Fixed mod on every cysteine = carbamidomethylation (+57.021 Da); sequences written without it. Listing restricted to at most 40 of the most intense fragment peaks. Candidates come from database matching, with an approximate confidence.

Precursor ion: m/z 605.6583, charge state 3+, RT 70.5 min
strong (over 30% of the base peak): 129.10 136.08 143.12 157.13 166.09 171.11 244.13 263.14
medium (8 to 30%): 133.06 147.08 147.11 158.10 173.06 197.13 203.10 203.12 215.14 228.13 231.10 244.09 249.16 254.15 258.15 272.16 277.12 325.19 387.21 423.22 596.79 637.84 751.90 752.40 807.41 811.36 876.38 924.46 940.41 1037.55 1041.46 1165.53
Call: ALQDLSADLAAARDEKK, low, 60%; other, low, 40%
Neutral mass: 1813.953 Da
Assigned peaks: y(1)-H2O 129.10 | y(1) 147.11 | a(2) 157.13 | y(12)++ 637.84 | y(14)++ 751.90 | y(14)++ iso1 752.40 | y(15)-NH3++ 807.41

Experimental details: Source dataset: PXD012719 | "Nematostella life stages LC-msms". Biological source: Nematostella vectensis. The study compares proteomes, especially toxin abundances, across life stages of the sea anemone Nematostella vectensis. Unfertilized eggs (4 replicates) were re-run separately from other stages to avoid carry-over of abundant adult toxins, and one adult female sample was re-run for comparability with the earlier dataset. For digestion, trypsin was used. Instrument: Q Exactive (fragmentation by HCD).